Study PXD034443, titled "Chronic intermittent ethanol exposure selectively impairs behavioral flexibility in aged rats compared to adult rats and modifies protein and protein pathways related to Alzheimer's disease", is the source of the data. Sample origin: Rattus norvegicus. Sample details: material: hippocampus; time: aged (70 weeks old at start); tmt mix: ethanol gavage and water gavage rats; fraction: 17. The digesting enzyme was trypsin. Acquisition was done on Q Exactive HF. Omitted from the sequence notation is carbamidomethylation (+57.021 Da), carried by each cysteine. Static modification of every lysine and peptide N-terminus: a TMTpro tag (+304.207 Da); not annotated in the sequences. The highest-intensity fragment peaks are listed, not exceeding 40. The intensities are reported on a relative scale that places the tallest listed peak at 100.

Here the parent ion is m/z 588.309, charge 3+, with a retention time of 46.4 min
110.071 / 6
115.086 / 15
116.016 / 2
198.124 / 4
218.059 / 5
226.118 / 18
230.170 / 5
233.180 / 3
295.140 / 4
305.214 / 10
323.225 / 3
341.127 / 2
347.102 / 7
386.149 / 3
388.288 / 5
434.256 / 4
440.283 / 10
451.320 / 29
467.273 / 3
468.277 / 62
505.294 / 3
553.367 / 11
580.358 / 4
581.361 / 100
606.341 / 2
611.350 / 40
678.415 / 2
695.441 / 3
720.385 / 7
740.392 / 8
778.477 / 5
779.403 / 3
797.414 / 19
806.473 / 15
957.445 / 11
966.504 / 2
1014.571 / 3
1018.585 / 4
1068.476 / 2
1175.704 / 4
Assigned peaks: 581.36 [b2], 468.28 [b1], 611.35 [y2], 451.32 [y1], 797.41 [y4], 226.12 [internal PQ], 806.47 [b4], 957.45 [y5], 553.37 [a2], 440.28 [a1], 305.21 [cleaved tag], 740.39 [y3], 347.10 [internal CGE], 778.48 [a4], 218.06 [internal CG], 198.12 [internal PQ-CO], 386.15 [internal PQC], 779.40 [y4-H2O], 678.42 [b3], 1068.48 [y6-NH3], 966.50 [b5]
Suggested sequence: YIPQCGECK [0.99]
Modified residues: only the fixed ones; Explained intensity: 82%; Backbone bonds with an ion: 8 of 8; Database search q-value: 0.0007; Neutral mass: 1761.905 Da; Termini: one end was not made by the enzyme; Residues whose order the peaks leave open: none